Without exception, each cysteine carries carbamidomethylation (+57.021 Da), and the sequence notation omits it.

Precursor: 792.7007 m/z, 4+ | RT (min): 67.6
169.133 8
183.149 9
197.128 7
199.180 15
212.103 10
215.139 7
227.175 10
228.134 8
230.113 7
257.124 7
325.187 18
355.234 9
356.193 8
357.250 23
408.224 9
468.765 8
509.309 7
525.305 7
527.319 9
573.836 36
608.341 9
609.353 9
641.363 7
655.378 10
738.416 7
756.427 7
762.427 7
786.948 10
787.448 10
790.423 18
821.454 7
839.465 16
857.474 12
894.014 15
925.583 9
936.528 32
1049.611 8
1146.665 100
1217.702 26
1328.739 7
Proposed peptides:
  IIQTAQTTPVQTVTIVQQAPLGQH[Oxidation]QLPIK: unlikely, 35%
  other: likely, 65%
Precursor neutral mass: 3166.774 Da
Assigned peaks:
mz,ion
169.133,PV-CO internal
197.128,PV internal
199.180,a2
212.103,QT-H2O internal
215.139,TI internal
227.175,b2
228.134,VQ internal
230.113,QT internal
257.124,QQ internal
325.187,PVQ internal
355.234,b3
356.193,VQQ internal
357.250,y3
468.765,y8++
509.309,b5-H2O
525.305,y9++
527.319,b5
573.836,y10++
609.353,y11++
655.378,b6
738.416,b7-H2O
756.427,b7
786.948,y14++
787.448,y14++ 13C
839.465,b8-H2O
857.474,b8
894.014,y16++
936.528,y8
1049.611,y9
1146.665,y10
1217.702,y11
1328.739,y12-NH3

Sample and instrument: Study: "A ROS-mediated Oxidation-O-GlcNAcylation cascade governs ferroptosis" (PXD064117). Sample: Homo sapiens. The sample: material: immunoprecipitated FOXK2 protein; extract: FOXK2 immunoprecipitation, S-Trap digest. Protein cleavage by trypsin. The instrument in this experiment was Orbitrap Fusion Lumos; ions were fragmented by HCD.